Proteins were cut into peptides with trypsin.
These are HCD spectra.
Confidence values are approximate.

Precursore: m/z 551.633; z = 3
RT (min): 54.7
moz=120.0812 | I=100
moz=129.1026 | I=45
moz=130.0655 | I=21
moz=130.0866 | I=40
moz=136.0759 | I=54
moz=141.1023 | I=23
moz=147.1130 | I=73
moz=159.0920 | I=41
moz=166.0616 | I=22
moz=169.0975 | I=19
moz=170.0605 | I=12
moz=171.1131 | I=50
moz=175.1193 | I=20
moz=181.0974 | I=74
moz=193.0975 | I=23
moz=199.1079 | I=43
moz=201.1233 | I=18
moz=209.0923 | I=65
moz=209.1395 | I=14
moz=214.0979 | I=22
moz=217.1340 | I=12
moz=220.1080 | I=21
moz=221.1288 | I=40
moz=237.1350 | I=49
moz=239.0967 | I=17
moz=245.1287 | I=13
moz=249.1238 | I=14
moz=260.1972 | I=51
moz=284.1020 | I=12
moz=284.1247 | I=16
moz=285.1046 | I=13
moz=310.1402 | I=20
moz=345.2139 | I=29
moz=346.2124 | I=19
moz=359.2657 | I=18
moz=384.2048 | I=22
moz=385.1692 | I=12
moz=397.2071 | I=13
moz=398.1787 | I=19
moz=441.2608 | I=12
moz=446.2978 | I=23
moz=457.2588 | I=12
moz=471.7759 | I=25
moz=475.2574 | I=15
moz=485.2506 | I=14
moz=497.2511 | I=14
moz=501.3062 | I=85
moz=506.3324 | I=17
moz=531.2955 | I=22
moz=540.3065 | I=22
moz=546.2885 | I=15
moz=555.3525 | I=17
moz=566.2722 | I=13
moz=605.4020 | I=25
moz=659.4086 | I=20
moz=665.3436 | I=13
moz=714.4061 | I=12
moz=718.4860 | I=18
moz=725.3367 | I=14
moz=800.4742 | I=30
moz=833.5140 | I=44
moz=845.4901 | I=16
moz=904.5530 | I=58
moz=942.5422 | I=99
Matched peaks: imm F (120.08); y1-H2O (129.10); y1-NH3 (130.09); y1 (147.11); imm W (159.09); a2 (199.11); b2-H2O (209.09); y2 (260.20); b3-H2O (310.14); y3 (359.27); internal FVH (384.20); y4 (446.30); y8(2+) (471.78); internal TFVH (485.25); internal PWNV (497.25); y9-H2O(2+) (531.30); y9(2+) (540.31); y6 (659.41); y7 (845.49); y8 (942.54)
Shortlist:
  EPTFVHPWNVSVLK | 0.99
Calculated monoisotopic mass: 1651.8722 Da
Order taken from the database: E1-V5, N9-V10
Likely interfering peptide: TPADIVFVIK, 2+, precursor 551.83. Ions: b4 (385.17); y4 (506.33); y5 (605.40); y6 (718.49); y7 (833.51); y8 (904.55)